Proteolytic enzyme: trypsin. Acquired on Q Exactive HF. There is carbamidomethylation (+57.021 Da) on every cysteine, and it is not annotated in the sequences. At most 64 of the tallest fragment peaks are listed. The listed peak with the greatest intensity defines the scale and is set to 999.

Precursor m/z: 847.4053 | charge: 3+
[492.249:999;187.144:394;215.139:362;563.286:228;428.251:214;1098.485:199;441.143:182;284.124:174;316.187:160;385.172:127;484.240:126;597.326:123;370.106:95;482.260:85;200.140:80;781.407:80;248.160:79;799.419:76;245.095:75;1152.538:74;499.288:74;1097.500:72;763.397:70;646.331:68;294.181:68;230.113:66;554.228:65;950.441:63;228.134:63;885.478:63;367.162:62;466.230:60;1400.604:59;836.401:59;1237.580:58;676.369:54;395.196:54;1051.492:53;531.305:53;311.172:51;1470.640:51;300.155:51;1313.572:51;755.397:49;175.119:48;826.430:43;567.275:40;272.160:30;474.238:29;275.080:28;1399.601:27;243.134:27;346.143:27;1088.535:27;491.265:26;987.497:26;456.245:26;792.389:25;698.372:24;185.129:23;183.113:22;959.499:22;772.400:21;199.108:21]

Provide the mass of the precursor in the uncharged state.
2539.194 Da [(m/z − 1.00728) × 3].

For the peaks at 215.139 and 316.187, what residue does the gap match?
The observed gap, 101.048, agrees with the residue mass of threonine (T), 101.048.

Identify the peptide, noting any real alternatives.
TLTPADTVISAASCTTNCLAPM(+15.99)TK [99%]

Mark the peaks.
[(248.160, "y(2)"), (395.196, "y(3)"), (492.249, "y(4)"), (563.286, "y(5)"), (676.369, "y(6)"), (836.401, "y(7)"), (950.441, "y(8)"), (1051.492, "y(9)"), (1152.538, "y(10)"), (1399.601, "y(12)"), (1470.640, "y(13)"), (215.139, "b(2)"), (316.187, "b(3)"), (799.419, "b(8)"), (428.251, "y(4)-CH4SO"), (474.238, "y(4)-H2O"), (499.288, "y(5)-CH4SO"), (772.400, "y(7)-CH4SO"), (987.497, "y(9)-CH4SO"), (1088.535, "y(10)-CH4SO"), (781.407, "b(8)-H2O"), (187.144, "a(2)"), (185.129, "int(LA)"), (199.108, "int(TP)"), (230.113, "int(SAA)"), (245.095, "int(PM(+15.99))"), (272.160, "int(ISA)"), (275.080, "int(NC)"), (284.124, "int(PAD)"), (346.143, "int(PM(+15.99)T)"), (385.172, "int(TPAD)"), (484.240, "int(PADTV)"), (597.326, "int(PADTVI)")]